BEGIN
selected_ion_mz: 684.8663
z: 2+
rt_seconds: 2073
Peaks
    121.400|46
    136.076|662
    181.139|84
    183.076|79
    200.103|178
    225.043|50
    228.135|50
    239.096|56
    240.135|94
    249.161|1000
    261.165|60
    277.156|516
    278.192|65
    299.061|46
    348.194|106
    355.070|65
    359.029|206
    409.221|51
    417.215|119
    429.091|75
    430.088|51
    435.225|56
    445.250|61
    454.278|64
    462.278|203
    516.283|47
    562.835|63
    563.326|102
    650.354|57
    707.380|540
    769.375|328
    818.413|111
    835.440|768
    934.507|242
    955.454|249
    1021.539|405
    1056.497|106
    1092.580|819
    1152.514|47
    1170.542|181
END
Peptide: YIASVQGSTPSPR[+6.0201]
Reliability: secure, 99%
Modified residues: a heavy SILAC label on R13
Calculated mass: 1367.7141 Da
Share of listed intensity explained: 76%
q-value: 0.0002
Protein match: E3 SUMO-protein ligase RanBP2 (RANBP2, P49792)
Position in protein: 11-23
Measured neutral mass: 1367.718 Da
Residues the ladder does not order: Y1-I2, P10-S11
Fragment matches: 136.076 = imm(Y), 181.139 = y(1), 228.135 = int(VQ), 249.161 = a(2), 261.165 = y(2)-NH3, 277.156 = b(2), 278.192 = y(2), 348.194 = b(3), 409.221 = y(8)-H2O^2, 417.215 = b(4)-H2O, 435.225 = b(4), 445.250 = y(4)-NH3, 462.278 = y(4), 516.283 = b(5)-H2O, 563.326 = y(5), 650.354 = y(6), 707.380 = y(7), 818.413 = y(8)-NH3, 835.440 = y(8), 934.507 = y(9), 1021.539 = y(10), 1092.580 = y(11)

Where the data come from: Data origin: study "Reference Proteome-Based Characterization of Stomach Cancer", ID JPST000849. Organism of origin: Homo sapiens. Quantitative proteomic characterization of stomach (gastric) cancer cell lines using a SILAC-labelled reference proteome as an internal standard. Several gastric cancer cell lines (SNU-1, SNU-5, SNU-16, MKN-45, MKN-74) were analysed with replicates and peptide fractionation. The sample: strain: SNU-16; material: cells; health: stomach cancer; fraction: fraction 6. Digestion was done with trypsin. MS2 spectra: HCD, acquired on Q Exactive.